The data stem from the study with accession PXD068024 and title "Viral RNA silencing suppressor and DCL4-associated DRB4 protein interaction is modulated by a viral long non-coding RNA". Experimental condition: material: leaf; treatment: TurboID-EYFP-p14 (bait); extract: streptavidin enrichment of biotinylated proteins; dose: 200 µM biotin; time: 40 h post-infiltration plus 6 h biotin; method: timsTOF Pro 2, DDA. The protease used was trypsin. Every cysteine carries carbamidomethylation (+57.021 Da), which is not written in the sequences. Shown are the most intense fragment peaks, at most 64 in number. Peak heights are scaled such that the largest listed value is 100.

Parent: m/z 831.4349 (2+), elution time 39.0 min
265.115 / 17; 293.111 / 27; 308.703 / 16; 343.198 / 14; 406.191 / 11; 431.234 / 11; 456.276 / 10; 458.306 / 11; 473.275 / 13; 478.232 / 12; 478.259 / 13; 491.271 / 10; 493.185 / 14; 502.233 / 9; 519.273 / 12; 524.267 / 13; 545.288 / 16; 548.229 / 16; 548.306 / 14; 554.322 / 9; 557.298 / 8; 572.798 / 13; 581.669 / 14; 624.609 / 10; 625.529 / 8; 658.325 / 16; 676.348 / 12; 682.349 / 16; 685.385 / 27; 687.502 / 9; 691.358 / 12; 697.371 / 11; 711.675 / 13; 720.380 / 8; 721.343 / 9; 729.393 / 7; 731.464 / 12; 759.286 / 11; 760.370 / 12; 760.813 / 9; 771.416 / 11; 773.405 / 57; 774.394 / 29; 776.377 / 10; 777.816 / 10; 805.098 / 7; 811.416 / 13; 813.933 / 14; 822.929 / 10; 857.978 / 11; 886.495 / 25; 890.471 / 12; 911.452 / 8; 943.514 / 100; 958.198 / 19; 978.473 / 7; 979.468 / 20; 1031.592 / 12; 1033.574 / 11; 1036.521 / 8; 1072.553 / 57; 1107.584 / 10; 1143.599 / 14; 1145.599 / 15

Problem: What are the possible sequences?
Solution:
1. EYLIAEGLPDVDISK [0.99]

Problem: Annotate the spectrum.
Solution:
a2 265.115
b2 293.111
b3 406.191
b4 519.273
y6 676.348
y13 2+ 685.385
y7 773.405
b7 776.377
parent-NH3 2+ 822.929
y8 886.495
y9 943.514
y10 1072.553
y11 1143.599

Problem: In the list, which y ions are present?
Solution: y6, y7, y8, y9, y10, y11 and y13.

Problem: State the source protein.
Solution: Phosphoglucomutase, cytoplasmic (LOC107794375, A0AC58SVF5, Nicotiana tabacum), residues 163 to 177.